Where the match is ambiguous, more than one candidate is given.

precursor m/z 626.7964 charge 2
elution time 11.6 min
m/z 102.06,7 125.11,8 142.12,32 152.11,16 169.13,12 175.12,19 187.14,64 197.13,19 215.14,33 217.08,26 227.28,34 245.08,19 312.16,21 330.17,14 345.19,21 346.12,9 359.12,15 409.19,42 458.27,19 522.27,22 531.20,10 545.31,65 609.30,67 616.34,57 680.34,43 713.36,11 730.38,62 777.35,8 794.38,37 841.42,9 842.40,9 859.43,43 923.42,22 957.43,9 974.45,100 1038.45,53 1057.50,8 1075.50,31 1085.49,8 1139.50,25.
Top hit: LTDENASISM(ox)R (almost certain, 99%)
Modifications: oxidation on M10 | Chemical formula: C49H85N15O21S | Monoisotopic mass: 1251.5765 Da | Share of listed intensity explained: 85% | Backbone bonds with an ion: 9 of 10 | Termini: one end was not made by the enzyme | Order not fixed by the main ion series: S9-M10
Assignments:
imm. E	102.06
y1+	175.12
a2+	187.14
b2-H2O+	197.13
b2+	215.14
int. TD	217.08
int. DE	245.08
b3-H2O+	312.16
b3+	330.17
y3-CH4SO+	345.19
int. TDE	346.12
int. DEN	359.12
y3+	409.19
y4-CH4SO+	458.27
y4+	522.27
y5-CH4SO+	545.31
y5+	609.30
y6-CH4SO+	616.34
y6+	680.34
y7-CH4SO+	730.38
y7-NH3+	777.35
y7+	794.38
y8-CH4SO+	859.43
y8+	923.42
y9-CH4SO+	974.45
y9+	1038.45
y10-CH4SO+	1075.50
y10+	1139.50

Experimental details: Digestion of the proteins employed trypsin. Tandem mass spectra were obtained by HCD.